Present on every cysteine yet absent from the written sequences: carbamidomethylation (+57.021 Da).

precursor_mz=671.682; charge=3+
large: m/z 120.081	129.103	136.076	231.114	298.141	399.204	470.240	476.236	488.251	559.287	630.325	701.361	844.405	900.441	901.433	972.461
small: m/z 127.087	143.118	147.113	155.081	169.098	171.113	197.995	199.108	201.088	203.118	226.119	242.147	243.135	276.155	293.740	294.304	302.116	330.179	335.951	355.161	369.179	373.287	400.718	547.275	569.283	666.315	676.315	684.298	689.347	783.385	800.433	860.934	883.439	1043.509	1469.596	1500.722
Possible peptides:
* (+26.02)-FGVSAAAAVAVAAGPAEAAEEK - 90%
Modified residues: an acetaldehyde adduct on the N-terminus | Calculated monoisotopic mass: 2012.0215 Da
Ions assigned: imm F (120.081), int(GP-CO) (127.087), y1-H2O (129.103), int(AV-CO) (143.118), y1 (147.113), int(GP) (155.081), int(PA) (169.098), int(AV) (171.113), int(AE) (201.088), a2 (203.118), int(AGP) (226.119), b2 (231.114), y2 (276.155), int(PAE) (298.141), b3 (330.179), int(GPAE) (355.161), int(PAEA) (369.179), b4-H2O (399.204), b5-H2O (470.240), y4 (476.236), b5 (488.251), y5 (547.275), b6 (559.287), b7 (630.325), y6 (676.315), b8 (701.361), b9 (800.433), y8 (844.405), y9 (901.433), y10 (972.461), y11 (1043.509)

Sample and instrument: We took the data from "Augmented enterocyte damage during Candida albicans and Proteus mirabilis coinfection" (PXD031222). The study covers Candida albicans and Proteus mirabilis HI4320. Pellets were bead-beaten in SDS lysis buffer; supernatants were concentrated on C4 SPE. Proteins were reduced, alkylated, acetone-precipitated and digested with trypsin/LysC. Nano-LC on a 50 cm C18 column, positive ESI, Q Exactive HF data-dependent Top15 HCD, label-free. Conditions of this sample: strain: HI4320; medium: KBM cell culture medium; treatment: none (unconditioned medium); time: 5 h. enzyme=trypsin. For these measurements the instrument was Q Exactive HF.